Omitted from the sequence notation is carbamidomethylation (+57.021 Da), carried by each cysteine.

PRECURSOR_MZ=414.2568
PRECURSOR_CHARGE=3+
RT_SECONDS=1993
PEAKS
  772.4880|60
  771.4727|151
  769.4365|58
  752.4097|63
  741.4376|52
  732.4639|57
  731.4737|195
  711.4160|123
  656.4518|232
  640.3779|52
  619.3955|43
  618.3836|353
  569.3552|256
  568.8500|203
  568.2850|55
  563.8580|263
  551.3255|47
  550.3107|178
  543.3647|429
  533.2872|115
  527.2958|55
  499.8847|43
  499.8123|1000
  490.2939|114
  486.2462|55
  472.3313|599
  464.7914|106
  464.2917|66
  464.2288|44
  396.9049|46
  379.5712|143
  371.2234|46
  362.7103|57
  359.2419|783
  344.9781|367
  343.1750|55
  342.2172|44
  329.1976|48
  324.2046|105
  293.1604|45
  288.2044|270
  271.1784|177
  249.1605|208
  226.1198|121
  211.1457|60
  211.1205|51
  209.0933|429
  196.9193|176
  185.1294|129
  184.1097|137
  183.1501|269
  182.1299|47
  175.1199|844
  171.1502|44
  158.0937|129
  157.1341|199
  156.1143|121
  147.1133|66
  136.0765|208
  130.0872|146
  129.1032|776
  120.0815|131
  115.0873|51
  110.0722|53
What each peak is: y1+ = 175.1199 | y2+ = 288.2044 | y3+ = 359.2419 | y4+ = 472.3313 | y5+ = 543.3647 | y6+ = 656.4518 | y7+ = 771.4727 | y8++ = 464.2917 | y9++ = 499.8123 | y10++ = 563.8580 | b5++ = 293.1604 | b7+ = 769.4365 | y1-NH3+ = 158.0937 | y2-NH3+ = 271.1784 | y3-NH3+ = 342.2172 | b2-NH3+ = 226.1198 | b5-NH3+ = 568.2850 | b7-NH3+ = 752.4097 | a7+ = 741.4376 | int LA-CO = 157.1341 | int LA = 185.1294 | int ARD = 343.1750
Suggested sequence: NKARDLALAIR
Probability correct: 99%
Other possibilities: none found
Modifications: none | Monoisotopic mass: 1239.7412 Da | Intensity explained: 50% | Bond coverage: 10 of 10 | Source protein: Macrophage-capping protein (CAPG, P40121) | Position in protein: 188-198 | Measured neutral mass: 1239.749 Da

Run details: Material from Homo sapiens was analysed. Enzymatic digestion was performed using trypsin. Fragmentation was carried out by HCD.